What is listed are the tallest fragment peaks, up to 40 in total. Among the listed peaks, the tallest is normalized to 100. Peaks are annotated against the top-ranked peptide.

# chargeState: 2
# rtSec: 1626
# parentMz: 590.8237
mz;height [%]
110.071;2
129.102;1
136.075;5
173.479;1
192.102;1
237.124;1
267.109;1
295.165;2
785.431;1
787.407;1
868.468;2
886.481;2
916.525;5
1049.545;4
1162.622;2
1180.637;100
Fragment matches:
1180.64: prec
916.53: y7
136.08: imm Y
1049.55: b8
886.48: b7
295.17: y2
868.47: b7-H2O
110.07: imm H
787.41: b6
237.12: a2
Peptide call: YTHEKKVYL - high, 99%
Modified residues: none | Elemental formula: C56H85N13O15 | Calculated mass: 1179.6288 Da | Precursor error: +3.4 ppm | Matched intensity: 94% | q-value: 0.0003 | Protein: Nucleolar transcription factor 1 (UBTF, P17480) | Neutral mass: 1179.633 Da | Residues whose order the peaks leave open: Y1-T2, H3-K6

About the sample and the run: The sample was taken from Homo sapiens. The sample: run type: fraction series; strain: SK-N-MC expressing HLA-A*02:01; material: cells; health: Ewing sarcoma; treatment: untreated; extract: HLA class I peptides (bb7.2 immunoprecipitation); fraction: 5. There was no protease digestion in this experiment. Spectra were acquired on Orbitrap Fusion.